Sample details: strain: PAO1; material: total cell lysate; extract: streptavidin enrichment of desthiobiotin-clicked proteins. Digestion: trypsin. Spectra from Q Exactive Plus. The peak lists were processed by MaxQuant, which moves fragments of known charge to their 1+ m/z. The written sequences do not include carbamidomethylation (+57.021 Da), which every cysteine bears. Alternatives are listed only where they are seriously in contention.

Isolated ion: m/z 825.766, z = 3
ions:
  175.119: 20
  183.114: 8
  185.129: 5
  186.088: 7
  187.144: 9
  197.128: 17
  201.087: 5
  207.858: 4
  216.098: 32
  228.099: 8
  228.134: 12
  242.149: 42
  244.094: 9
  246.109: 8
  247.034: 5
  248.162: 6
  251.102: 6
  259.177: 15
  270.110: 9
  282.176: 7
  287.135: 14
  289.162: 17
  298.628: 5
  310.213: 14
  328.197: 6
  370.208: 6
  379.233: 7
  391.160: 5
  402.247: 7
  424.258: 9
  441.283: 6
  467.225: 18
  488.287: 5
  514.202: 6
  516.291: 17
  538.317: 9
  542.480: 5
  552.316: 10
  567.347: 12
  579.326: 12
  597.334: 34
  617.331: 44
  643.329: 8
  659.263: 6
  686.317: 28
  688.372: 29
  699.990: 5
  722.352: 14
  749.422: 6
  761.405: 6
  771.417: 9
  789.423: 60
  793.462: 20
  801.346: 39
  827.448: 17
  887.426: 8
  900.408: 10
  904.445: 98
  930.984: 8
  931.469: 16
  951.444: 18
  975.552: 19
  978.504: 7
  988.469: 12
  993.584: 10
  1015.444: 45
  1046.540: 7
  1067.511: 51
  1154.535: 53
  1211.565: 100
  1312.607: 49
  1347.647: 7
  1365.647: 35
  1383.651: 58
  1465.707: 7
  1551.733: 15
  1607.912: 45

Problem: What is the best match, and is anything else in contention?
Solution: GALQGGLPVLSVATGSYDTATNLNR (confidence 99%)

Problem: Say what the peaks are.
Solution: 175.119 -> y(1), 185.129 -> internal AL, 186.088 -> internal QG, 197.128 -> internal PV, 216.098 -> internal TN, 228.099 -> internal TGS-H2O, 228.134 -> internal NL, 242.149 -> b(3), 246.109 -> internal TGS, 251.102 -> internal SY, 287.135 -> internal ATN, 289.162 -> y(2), 310.213 -> internal LPV, 370.208 -> b(4), 402.247 -> y(3), 467.225 -> b(6)-NH3, 516.291 -> y(4), 567.347 -> internal PVLSVA, 579.326 -> b(7)-H2O, 597.334 -> b(7), 617.331 -> y(5), 688.372 -> y(6), 771.417 -> y(7)-H2O, 789.423 -> y(7), 793.462 -> b(9), 887.426 -> y(8)-NH3, 904.445 -> y(8), 930.984 -> y(18)-H2O(2+), 931.469 -> y(18)-NH3(2+), 975.552 -> b(11)-H2O, 993.584 -> b(11), 1067.511 -> y(9), 1154.535 -> y(10), 1211.565 -> y(11), 1312.607 -> y(12), 1365.647 -> y(13)-H2O, 1383.651 -> y(13), 1465.707 -> y(14)-NH3, 1551.733 -> y(15)-H2O